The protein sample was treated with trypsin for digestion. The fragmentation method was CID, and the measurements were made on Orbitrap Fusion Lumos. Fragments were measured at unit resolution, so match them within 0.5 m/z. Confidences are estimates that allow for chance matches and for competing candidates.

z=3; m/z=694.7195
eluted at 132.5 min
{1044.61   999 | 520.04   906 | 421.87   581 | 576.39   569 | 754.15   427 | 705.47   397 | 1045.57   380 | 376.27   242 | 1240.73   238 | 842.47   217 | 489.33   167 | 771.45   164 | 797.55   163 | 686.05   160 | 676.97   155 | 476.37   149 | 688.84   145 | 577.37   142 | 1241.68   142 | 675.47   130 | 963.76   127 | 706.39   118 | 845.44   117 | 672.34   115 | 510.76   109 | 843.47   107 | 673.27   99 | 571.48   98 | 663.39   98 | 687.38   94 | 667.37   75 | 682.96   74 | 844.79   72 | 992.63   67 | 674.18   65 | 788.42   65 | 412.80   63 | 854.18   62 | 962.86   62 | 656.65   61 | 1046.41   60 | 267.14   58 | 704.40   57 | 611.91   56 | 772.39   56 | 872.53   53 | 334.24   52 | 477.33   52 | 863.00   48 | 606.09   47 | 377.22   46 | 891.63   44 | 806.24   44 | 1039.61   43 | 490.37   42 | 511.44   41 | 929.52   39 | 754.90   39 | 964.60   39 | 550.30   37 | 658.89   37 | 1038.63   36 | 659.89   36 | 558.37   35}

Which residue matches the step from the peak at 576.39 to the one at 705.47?
With a residue mass of 129.04, glutamate (E) matches the gap of 129.08.

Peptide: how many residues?
Residue count: 15.

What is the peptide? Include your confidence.
(+229.16)-EIAEVTGDPVHESLK(+229.16)
Confidence: 0.99

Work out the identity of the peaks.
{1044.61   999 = b8 | 520.04   906 = y7++ | 421.87   581 = y5++ | 576.39   569 = y3 | 754.15   427 = b12++ | 705.47   397 = y4 | 1045.57   380 = b8 isotope | 376.27   242 = y1 | 1240.73   238 = b10 | 842.47   217 = y5 | 489.33   167 = y2 | 771.45   164 = b5 | 797.55   163 = b13++ | 686.05   160 = none | 676.97   155 = none | 476.37   149 = none | 688.84   145 = precursor-H2O+++ | 577.37   142 = none | 1241.68   142 = b10 isotope | 675.47   130 = none | 963.76   127 = none | 706.39   118 = y4 isotope | 845.44   117 = none | 672.34   115 = b4 | 510.76   109 = y7-H2O++ | 843.47   107 = y5 isotope | 673.27   99 = none | 571.48   98 = b9++ | 663.39   98 = none | 687.38   94 = y4-H2O | 667.37   75 = none | 682.96   74 = none | 844.79   72 = none | 992.63   67 = none | 674.18   65 = none | 788.42   65 = b13-H2O++ | 412.80   63 = none | 854.18   62 = none | 962.86   62 = none | 656.65   61 = none | 1046.41   60 = none | 267.14   58 = none | 704.40   57 = none | 611.91   56 = b10-H2O++ | 772.39   56 = b5 isotope | 872.53   53 = b6 | 334.24   52 = none | 477.33   52 = none | 863.00   48 = none | 606.09   47 = none | 377.22   46 = y1 isotope | 891.63   44 = none | 806.24   44 = none | 1039.61   43 = none | 490.37   42 = y2 isotope | 511.44   41 = none | 929.52   39 = b7 | 754.90   39 = none | 964.60   39 = none | 550.30   37 = none | 658.89   37 = none | 1038.63   36 = y7 | 659.89   36 = none | 558.37   35 = y3-H2O}

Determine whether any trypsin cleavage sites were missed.
It has none.

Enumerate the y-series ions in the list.
y1, y2, y3, y4, y5 and y7.

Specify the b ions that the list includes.
b4, b5, b6, b7, b8, b9, b10, b12 and b13.